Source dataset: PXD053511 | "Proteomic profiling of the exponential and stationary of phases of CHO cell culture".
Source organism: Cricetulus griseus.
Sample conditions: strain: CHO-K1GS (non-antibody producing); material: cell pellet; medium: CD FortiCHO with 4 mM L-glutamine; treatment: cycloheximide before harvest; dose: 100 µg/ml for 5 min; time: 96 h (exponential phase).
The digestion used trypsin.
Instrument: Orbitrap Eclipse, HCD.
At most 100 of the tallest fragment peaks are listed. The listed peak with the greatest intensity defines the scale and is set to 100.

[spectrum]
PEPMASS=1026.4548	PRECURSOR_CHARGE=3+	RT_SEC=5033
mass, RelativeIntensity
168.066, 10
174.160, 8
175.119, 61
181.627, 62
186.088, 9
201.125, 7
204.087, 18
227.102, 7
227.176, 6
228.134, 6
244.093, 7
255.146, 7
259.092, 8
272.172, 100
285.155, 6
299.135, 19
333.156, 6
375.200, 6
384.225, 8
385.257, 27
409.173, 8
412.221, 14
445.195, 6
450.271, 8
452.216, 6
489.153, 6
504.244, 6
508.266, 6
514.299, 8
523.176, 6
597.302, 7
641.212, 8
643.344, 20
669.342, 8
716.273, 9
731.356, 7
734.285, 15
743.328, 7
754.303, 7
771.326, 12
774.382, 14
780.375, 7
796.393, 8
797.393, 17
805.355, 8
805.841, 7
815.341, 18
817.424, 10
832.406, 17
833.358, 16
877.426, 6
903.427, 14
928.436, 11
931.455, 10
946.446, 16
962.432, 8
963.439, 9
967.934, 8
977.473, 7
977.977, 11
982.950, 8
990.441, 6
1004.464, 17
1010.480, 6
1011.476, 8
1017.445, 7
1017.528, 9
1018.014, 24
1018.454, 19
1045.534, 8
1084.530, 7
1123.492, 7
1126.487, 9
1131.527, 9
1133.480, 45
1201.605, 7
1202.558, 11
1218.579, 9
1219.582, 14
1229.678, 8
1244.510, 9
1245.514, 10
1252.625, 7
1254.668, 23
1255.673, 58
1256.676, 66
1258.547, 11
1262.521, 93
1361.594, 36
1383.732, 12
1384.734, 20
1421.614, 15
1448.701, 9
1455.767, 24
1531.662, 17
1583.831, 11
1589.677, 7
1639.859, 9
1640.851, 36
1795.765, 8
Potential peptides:
1. TASETEDVIANANGDDLVEDDEMEEIPR 0.99
PTMs: none
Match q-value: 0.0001
Peak identities: 175.119 is y1, 255.146 is y2-NH3, 272.172 is y2, 385.257 is y3, 445.195 is int. TEDV, 452.216 is y7++, 514.299 is y4, 643.344 is y5, 716.273 is b7-H2O, 734.285 is b7, 774.382 is y6, 805.355 is a8, 815.341 is b8-H2O, 833.358 is b8, 903.427 is y7, 928.436 is b9-H2O, 946.446 is b9, 1018.454 is y8, 1131.527 is b11, 1133.480 is y9, 1202.558 is b12, 1244.510 is y10-H2O, 1245.514 is y10-H2O M+1, 1262.521 is y10, 1361.594 is y11